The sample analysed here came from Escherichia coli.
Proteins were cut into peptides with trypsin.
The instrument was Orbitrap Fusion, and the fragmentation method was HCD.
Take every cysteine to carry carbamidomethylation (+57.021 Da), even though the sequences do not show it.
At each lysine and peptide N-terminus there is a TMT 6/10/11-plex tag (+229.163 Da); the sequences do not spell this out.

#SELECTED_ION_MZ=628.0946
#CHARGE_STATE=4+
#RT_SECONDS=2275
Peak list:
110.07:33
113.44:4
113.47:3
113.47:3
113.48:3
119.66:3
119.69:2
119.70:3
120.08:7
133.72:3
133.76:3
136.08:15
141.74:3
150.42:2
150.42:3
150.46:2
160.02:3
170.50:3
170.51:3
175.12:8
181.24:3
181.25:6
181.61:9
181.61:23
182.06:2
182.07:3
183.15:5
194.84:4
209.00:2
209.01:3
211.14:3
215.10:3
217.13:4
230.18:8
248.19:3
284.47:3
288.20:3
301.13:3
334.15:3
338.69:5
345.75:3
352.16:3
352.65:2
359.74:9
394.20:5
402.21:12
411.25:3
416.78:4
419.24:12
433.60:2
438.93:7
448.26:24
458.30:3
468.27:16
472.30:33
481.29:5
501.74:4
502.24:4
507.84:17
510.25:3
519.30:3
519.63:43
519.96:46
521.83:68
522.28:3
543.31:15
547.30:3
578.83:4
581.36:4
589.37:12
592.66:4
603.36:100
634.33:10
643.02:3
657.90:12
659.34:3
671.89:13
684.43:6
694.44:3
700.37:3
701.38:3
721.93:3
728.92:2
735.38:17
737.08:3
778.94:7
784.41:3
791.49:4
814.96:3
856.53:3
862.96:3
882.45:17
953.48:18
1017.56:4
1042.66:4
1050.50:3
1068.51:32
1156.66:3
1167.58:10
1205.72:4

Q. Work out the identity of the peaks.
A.
Imm-H: 110.07
Imm-F: 120.08
Imm-Y: 136.08
y1+: 175.12
internal VD: 215.10
internal HVD: 352.16
b2++: 359.74
y3-NH3+: 402.21
y3+: 419.24
b7+++: 448.26
b4++: 472.30
b8+++: 481.29
b9+++: 519.63
b9+++ isotope: 519.96
b5++: 521.83
b10+++: 543.31
y4+: 547.30
b6++: 603.36
y5+: 634.33
b7++: 671.89
y6+: 735.38
b9++: 778.94
y7+: 882.45
y8+: 953.48
b5+: 1042.66
y9-H2O+: 1050.50
y9+: 1068.51
y10+: 1167.58
b6+: 1205.72

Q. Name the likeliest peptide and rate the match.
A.
#1 MKPQVYHVDAFTSQPFR (confidence 99%)

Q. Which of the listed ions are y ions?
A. y1, y3, y4, y5, y6, y7, y8, y9 and y10.

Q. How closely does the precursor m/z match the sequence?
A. Calculated m/z 628.0911 implies an error of +5.6 ppm.

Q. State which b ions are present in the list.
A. b2, b4, b5, b6, b7, b8, b9 and b10.